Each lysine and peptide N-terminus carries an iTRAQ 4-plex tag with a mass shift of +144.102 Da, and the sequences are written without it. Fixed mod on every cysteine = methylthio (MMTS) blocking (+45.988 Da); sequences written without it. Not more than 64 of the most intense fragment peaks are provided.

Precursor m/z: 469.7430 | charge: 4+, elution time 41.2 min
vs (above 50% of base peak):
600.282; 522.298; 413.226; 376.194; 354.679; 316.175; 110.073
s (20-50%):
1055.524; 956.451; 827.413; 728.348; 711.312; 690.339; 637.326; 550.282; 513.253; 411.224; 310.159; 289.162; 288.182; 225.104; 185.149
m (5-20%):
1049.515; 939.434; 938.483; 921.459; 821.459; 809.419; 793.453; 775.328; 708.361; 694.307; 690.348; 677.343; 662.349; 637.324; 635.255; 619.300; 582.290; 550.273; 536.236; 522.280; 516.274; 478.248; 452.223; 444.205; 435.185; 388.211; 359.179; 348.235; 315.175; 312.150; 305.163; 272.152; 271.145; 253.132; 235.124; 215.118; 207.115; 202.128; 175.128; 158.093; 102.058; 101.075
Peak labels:
289.16,y3
376.19,y4
513.25,y5
600.28,y6
728.35,y7
827.41,y8
956.45,y9
1055.52,y10
202.13,b1
316.18,b2
413.23,b3
550.28,b4
637.32,b5
708.36,b6
354.68,b6++
411.22,b7++
158.09,y1-NH3
711.31,y7-NH3
939.43,y9-NH3
619.30,b5-H2O
310.16,b5-H2O++
690.35,b6-H2O
516.27,b9-H2O++
288.18,a2
938.48,parent++
444.21,internal EVQS
452.22,internal VQSH
110.07,H immonium
Peptide: GNPHSALVEVQSHSGGR (confidence 99%)
Theoretical neutral mass: 1874.9469 Da
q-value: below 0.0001
Protein match: Large ribosomal subunit protein uL2 (rplB, B5ELY2)
Species: Acidithiobacillus ferrooxidans
Precursor neutral mass: 1874.943 Da
Order not shown by the fragments: G15-R17

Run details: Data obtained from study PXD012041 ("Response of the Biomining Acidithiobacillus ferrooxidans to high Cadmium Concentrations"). Origin (species): Acidithiobacillus ferrooxidans ATCC 53993. Conditions of this sample: strain: ATCC 53993; material: cells; itraq mix: control (114), adapted to 100 mM CdSO4 (115), 60 min shock in 75 mM CdSO4 (116). The sample was digested using trypsin. MS used: TripleTOF 5600.